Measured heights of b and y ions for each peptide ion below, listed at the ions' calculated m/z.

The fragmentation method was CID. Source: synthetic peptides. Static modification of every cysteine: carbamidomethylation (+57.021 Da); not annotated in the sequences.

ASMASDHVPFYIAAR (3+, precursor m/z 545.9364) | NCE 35
- [159.076, 13] (b2)
- [159.100, 13] (y3(2+))
- [175.119, 32] (y1)
- [215.642, 33] (y4(2+))
- [246.156, 64] (y2)
- [290.117, 32] (b3)
- [297.174, 125] (y5(2+))
- [317.193, 314] (y3)
- [350.640, 6] (b7(2+))
- [361.154, 84] (b4)
- [400.174, 67] (b8(2+))
- [430.277, 420] (y4)
- [448.700, 84] (b9(2+))
- [468.769, 36] (y8(2+))
- [522.234, 222] (b10(2+))
- [537.298, 14] (y9(2+))
- [563.213, 10] (b6)
- [593.341, 335] (y5)
- [594.812, 243] (y10(2+))
- [603.766, 246] (b11(2+))
- [638.328, 321] (y11(2+))
- [660.308, 153] (b12(2+))
- [673.846, 441] (y12(2+))
- [695.827, 140] (b13(2+))
- [700.272, 58] (b7)
- [731.345, 61] (b14(2+))
- [739.366, 1000] (y13(2+))
- [740.409, 472] (y6)
- [782.882, 86] (y14(2+))
- [799.340, 210] (b8)
- [837.462, 213] (y7)
- [896.393, 6] (b9)
- [936.530, 7] (y8)
- [1043.462, 104] (b10)
- [1073.589, 1] (y9)
- [1188.616, 2] (y10)
- [1206.525, 52] (b11)
- [1319.609, 1] (b12)

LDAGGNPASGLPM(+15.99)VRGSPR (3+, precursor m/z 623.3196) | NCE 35
- [229.118, 30] (b2)
- [272.172, 3] (y2)
- [300.155, 30] (b3)
- [336.201, 1] (y6(2+))
- [357.177, 7] (b4)
- [359.204, 1] (y3)
- [414.198, 8] (b5)
- [416.225, 3] (y4)
- [458.245, 120] (y8(2+))
- [514.787, 18] (y9(2+))
- [528.241, 103] (b6)
- [543.298, 91] (y10(2+))
- [572.326, 1] (y5)
- [586.814, 119] (y11(2+))
- [622.332, 1] (y12(2+))
- [670.859, 1000] (y13(2+))
- [696.331, 17] (b8)
- [727.880, 39] (y14(2+))
- [755.378, 1] (b16(2+))
- [756.391, 97] (y15(2+))
- [783.363, 10] (b9)
- [784.902, 181] (y16(2+))
- [798.894, 1] (b17(2+))
- [818.430, 1] (y7)
- [820.420, 259] (y17(2+))
- [840.385, 6] (b10)
- [847.420, 3] (b18(2+))
- [877.934, 63] (y18(2+))
- [915.483, 1] (y8)
- [953.469, 17] (b11)
- [1028.567, 1] (y9)
- [1050.521, 1] (b12)
- [1197.557, 1] (b13)
- [1296.625, 1] (b14)

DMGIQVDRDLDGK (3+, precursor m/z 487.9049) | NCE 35
- [147.113, 6] (y1)
- [160.084, 1] (y3(2+))
- [204.134, 140] (y2)
- [247.075, 664] (b2)
- [274.140, 4] (y5(2+))
- [304.096, 174] (b3)
- [319.161, 15] (y3)
- [352.190, 31] (y6(2+))
- [409.704, 112] (y7(2+))
- [417.180, 241] (b4)
- [432.245, 34] (y4)
- [458.221, 34] (b8(2+))
- [459.238, 244] (y8(2+))
- [515.735, 40] (b9(2+))
- [523.267, 1000] (y9(2+))
- [545.239, 47] (b5)
- [547.272, 36] (y5)
- [572.277, 29] (b10(2+))
- [579.809, 273] (y10(2+))
- [629.790, 303] (b11(2+))
- [644.307, 29] (b6)
- [658.301, 21] (b12(2+))
- [673.840, 55] (y12(2+))
- [703.373, 21] (y6)
- [759.334, 11] (b7)
- [818.400, 3] (y7)
- [915.435, 2] (b8)
- [917.469, 4] (y8)
- [1030.462, 2] (b9)
- [1045.527, 1] (y9)
- [1143.546, 1] (b10)
- [1158.611, 1] (y10)
- [1215.633, 1] (y11)

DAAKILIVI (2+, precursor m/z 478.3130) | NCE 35
- [187.071, 71] (b2)
- [231.170, 533] (y2)
- [258.108, 45] (b3)
- [344.254, 171] (y3)
- [363.231, 16] (b7(2+))
- [385.281, 8] (y7(2+))
- [386.203, 50] (b4)
- [412.766, 505] (b8(2+))
- [457.338, 55] (y4)
- [499.287, 45] (b5)
- [570.422, 55] (y5)
- [612.372, 235] (b6)
- [698.517, 108] (y6)
- [725.456, 1000] (b7)
- [769.555, 188] (y7)
- [824.524, 640] (b8)

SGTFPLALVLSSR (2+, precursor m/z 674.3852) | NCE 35
- [246.108, 52] (b3)
- [262.151, 40] (y2)
- [337.713, 1] (y6(2+))
- [349.183, 169] (y3)
- [373.232, 1] (y7(2+))
- [393.177, 90] (b4)
- [462.267, 181] (y4)
- [478.300, 124] (y9(2+))
- [490.230, 20] (b5)
- [551.835, 189] (y10(2+))
- [561.336, 158] (y5)
- [602.358, 24] (y11(2+))
- [603.314, 45] (b6)
- [630.869, 11] (y12(2+))
- [745.457, 98] (y7)
- [787.435, 60] (b8)
- [858.541, 60] (y8)
- [886.503, 71] (b9)
- [955.594, 1000] (y9)
- [999.587, 86] (b10)
- [1086.619, 29] (b11)
- [1102.662, 65] (y10)
- [1173.651, 4] (b12)
- [1203.710, 4] (y11)

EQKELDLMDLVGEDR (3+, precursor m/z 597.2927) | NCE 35
- [175.119, 6] (y1)
- [193.605, 1] (b3(2+))
- [210.098, 1] (y3(2+))
- [258.108, 8] (b2)
- [258.127, 8] (b4(2+))
- [288.143, 19] (y5(2+))
- [290.146, 41] (y2)
- [344.685, 12] (y6(2+))
- [372.182, 6] (b6(2+))
- [386.203, 11] (b3)
- [402.198, 16] (y7(2+))
- [419.188, 119] (y3)
- [428.724, 13] (b7(2+))
- [467.719, 26] (y8(2+))
- [476.210, 1000] (y4)
- [494.244, 64] (b8(2+))
- [515.246, 12] (b4)
- [524.261, 19] (y9(2+))
- [551.758, 106] (b9(2+))
- [575.278, 443] (y5)
- [581.774, 20] (y10(2+))
- [608.300, 138] (b10(2+))
- [628.330, 14] (b5)
- [638.316, 3] (y11(2+))
- [657.834, 498] (b11(2+))
- [686.345, 61] (b12(2+))
- [688.362, 68] (y6)
- [702.837, 5] (y12(2+))
- [743.357, 23] (b6)
- [750.866, 31] (b13(2+))
- [766.885, 22] (y13(2+))
- [803.389, 139] (y7)
- [856.441, 35] (b7)
- [934.430, 23] (y8)
- [987.482, 14] (b8)
- [1047.514, 7] (y9)
- [1102.509, 21] (b9)
- [1162.541, 1] (y10)
- [1215.593, 9] (b10)

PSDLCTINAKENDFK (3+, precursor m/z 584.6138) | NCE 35
- [185.092, 17] (b2)
- [205.108, 1] (y3(2+))
- [262.129, 3] (y4(2+))
- [294.181, 334] (y2)
- [300.119, 57] (b3)
- [390.698, 10] (y6(2+))
- [409.208, 5] (y3)
- [413.203, 43] (b4)
- [426.217, 16] (y7(2+))
- [483.238, 33] (y8(2+))
- [523.251, 21] (y4)
- [539.780, 13] (y9(2+))
- [573.234, 82] (b5)
- [590.304, 5] (y10(2+))
- [615.295, 20] (b11(2+))
- [652.294, 57] (y5)
- [670.319, 147] (y11(2+))
- [672.317, 70] (b12(2+))
- [674.281, 32] (b6)
- [726.861, 134] (y12(2+))
- [729.830, 1000] (b13(2+))
- [780.389, 35] (y6)
- [784.375, 362] (y13(2+))
- [787.365, 39] (b7)
- [803.364, 16] (b14(2+))
- [827.891, 432] (y14(2+))
- [851.426, 26] (y7)
- [901.408, 20] (b8)
- [965.469, 57] (y8)
- [972.445, 20] (b9)
- [1078.553, 8] (y9)
- [1100.541, 10] (b10)
- [1179.600, 7] (y10)
- [1229.583, 1] (b11)
- [1339.631, 2] (y11)
- [1343.626, 1] (b12)
- [1452.715, 1] (y12)

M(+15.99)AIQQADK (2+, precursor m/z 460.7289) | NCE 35
- [147.113, 62] (y1)
- [219.080, 403] (b2)
- [231.121, 4] (y4(2+))
- [262.140, 198] (y2)
- [295.151, 22] (y5(2+))
- [332.164, 683] (b3)
- [333.177, 264] (y3)
- [351.693, 61] (y6(2+))
- [387.211, 25] (y7(2+))
- [588.281, 107] (b5)
- [589.294, 1000] (y5)
- [659.318, 67] (b6)
- [702.378, 793] (y6)
- [773.415, 142] (y7)
- [774.345, 173] (b7)

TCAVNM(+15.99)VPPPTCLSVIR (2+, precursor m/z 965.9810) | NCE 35
- [288.203, 5] (y2)
- [333.123, 13] (b3)
- [387.271, 6] (y3)
- [432.191, 9] (b4)
- [473.263, 2] (y8(2+))
- [474.303, 11] (y4)
- [546.234, 6] (b5)
- [570.316, 7] (y10(2+))
- [587.388, 20] (y5)
- [693.269, 34] (b6)
- [693.368, 34] (y12(2+))
- [747.418, 43] (y6)
- [750.389, 21] (y13(2+))
- [792.338, 244] (b7)
- [835.442, 33] (y15(2+))
- [848.466, 34] (y7)
- [889.391, 23] (b8)
- [915.457, 21] (y16(2+))
- [945.519, 16] (y8)
- [986.443, 4] (b9)
- [1042.571, 71] (y9)
- [1083.496, 6] (b10)
- [1139.624, 1000] (y10)
- [1184.544, 28] (b11)
- [1238.693, 67] (y11)
- [1344.574, 9] (b12)
- [1385.728, 20] (y12)
- [1457.659, 7] (b13)
- [1499.771, 44] (y13)
- [1544.691, 6] (b14)
- [1598.839, 6] (y14)
- [1643.759, 7] (b15)
- [1756.843, 32] (b16)

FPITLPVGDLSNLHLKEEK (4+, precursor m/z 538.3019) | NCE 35
- [178.436, 1] (y4(3+))
- [203.103, 1] (y3(2+))
- [216.131, 1] (y5(3+))
- [245.128, 4] (b2)
- [261.817, 3] (y6(3+))
- [267.150, 1] (y4(2+))
- [276.155, 14] (y2)
- [299.512, 2] (y7(3+))
- [323.692, 2] (y5(2+))
- [337.526, 2] (y8(3+))
- [358.213, 6] (b3)
- [366.536, 4] (y9(3+))
- [392.222, 8] (y6(2+))
- [404.231, 49] (y10(3+))
- [405.198, 6] (y3)
- [442.574, 42] (y11(3+))
- [448.764, 9] (y7(2+))
- [459.260, 19] (b4)
- [461.581, 214] (y12(3+))
- [494.603, 9] (y13(3+))
- [505.785, 31] (y8(2+))
- [533.293, 4] (y4)
- [549.301, 228] (y9(2+))
- [564.649, 10] (y15(3+))
- [572.344, 242] (b5)
- [582.670, 6] (b16(3+))
- [598.332, 10] (y16(3+))
- [605.843, 124] (y10(2+))
- [625.684, 26] (b17(3+))
- [646.377, 11] (y5)
- [663.357, 127] (y11(2+))
- [668.377, 22] (y18(3+))
- [668.698, 22] (b18(3+))
- [669.397, 156] (b6)
- [691.867, 1000] (y12(2+))
- [741.402, 99] (y13(2+))
- [752.912, 10] (b14(2+))
- [768.465, 75] (b7)
- [783.436, 2] (y6)
- [789.928, 46] (y14(2+))
- [825.487, 15] (b8)
- [846.470, 4] (y15(2+))
- [873.501, 2] (b16(2+))
- [896.520, 1] (y7)
- [940.514, 48] (b9)
- [953.536, 1] (y17(2+))
- [1053.598, 1] (b10)
- [1140.630, 1] (b11)
- [1254.673, 1] (b12)

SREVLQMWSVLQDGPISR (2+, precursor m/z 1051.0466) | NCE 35
- [373.183, 6] (b3)
- [375.235, 1] (y3)
- [472.251, 20] (b4)
- [472.288, 20] (y4)
- [492.777, 2] (y9(2+))
- [529.309, 709] (y5)
- [536.293, 1] (y10(2+))
- [559.277, 1] (b9(2+))
- [585.336, 11] (b5)
- [629.333, 2] (y11(2+))
- [644.336, 14] (y6)
- [665.353, 1] (b11(2+))
- [694.853, 3] (y12(2+))
- [713.394, 18] (b6)
- [729.382, 2] (b12(2+))
- [772.395, 15] (y7)
- [815.406, 1] (b14(2+))
- [815.424, 1] (y14(2+))
- [844.435, 16] (b7)
- [885.479, 43] (y8)
- [920.475, 4] (b16(2+))
- [929.480, 2] (y16(2+))
- [984.547, 17] (y9)
- [1007.531, 16] (y17(2+))
- [1030.514, 32] (b8)
- [1071.579, 50] (y10)
- [1117.546, 10] (b9)
- [1216.614, 31] (b10)
- [1257.659, 50] (y11)
- [1329.698, 30] (b11)
- [1388.699, 39] (y12)
- [1457.757, 30] (b12)
- [1516.758, 22] (y13)
- [1572.784, 1000] (b13)
- [1629.805, 31] (b14)
- [1629.842, 31] (y14)
- [1726.858, 1] (b15)
- [1728.910, 18] (y15)
- [1839.942, 8] (b16)
- [1857.953, 13] (y16)
- [1926.974, 13] (b17)